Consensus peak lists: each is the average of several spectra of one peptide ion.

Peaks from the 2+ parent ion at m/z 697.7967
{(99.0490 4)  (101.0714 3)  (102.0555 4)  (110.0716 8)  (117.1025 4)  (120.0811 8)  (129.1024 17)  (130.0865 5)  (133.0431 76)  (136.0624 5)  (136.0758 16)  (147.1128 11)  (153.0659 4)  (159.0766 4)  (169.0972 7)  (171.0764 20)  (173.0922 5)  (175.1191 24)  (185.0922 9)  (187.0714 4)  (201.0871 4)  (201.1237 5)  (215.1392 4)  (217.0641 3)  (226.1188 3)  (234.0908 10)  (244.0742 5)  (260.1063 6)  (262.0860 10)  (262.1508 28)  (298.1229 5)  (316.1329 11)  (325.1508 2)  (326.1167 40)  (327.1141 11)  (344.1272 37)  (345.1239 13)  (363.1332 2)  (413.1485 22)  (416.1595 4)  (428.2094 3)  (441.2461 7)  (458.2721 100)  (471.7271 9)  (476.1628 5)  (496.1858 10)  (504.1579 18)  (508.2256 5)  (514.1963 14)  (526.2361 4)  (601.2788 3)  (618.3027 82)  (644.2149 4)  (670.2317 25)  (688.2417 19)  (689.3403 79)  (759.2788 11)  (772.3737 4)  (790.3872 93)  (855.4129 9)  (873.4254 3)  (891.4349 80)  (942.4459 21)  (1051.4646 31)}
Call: C[Pyro-carbamidomethyl]TVC[Carbamidomethyl]TTAC[Carbamidomethyl]PVSR (very strong)
PTMs: cyclised carbamidomethylation on C1, carbamidomethylation on C4 and carbamidomethylation on C8
Explained intensity: 75%
Backbone bonds with an ion: 8 of 11
Protein: Anaerobic glycerol-3-phosphate dehydrogenase subunit C (glpC, P0A996)
Position in protein: 12-23
Ion assignments: {"133.04": "imm. C(cam)", "173.09": "int. TA", "175.12": "y1", "201.12": "int. TV", "217.06": "a2", "234.09": "int. C[Carbamidomethyl]T-CO", "244.07": "int. C[Carbamidomethyl]T-H2O", "260.11": "int. VC[Carbamidomethyl]", "262.09": "int. C[Carbamidomethyl]T", "262.15": "y2", "316.13": "a3", "326.12": "b3-H2O", "327.11": "b3-H2O 13C", "344.13": "b3", "345.12": "int. C[Carbamidomethyl]TT-H2O", "363.13": "int. C[Carbamidomethyl]TT", "441.25": "y4-NH3", "458.27": "y4", "476.16": "a4", "504.16": "b4", "526.24": "y9++", "601.28": "y5-NH3", "618.30": "y5", "688.24": "b6-H2O", "689.34": "y6", "759.28": "b7-H2O", "772.37": "y7-H2O", "790.39": "y7", "873.43": "y8-H2O", "891.43": "y8", "1051.46": "y9"}

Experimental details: Sample organism: Escherichia coli. The fragments were produced by HCD.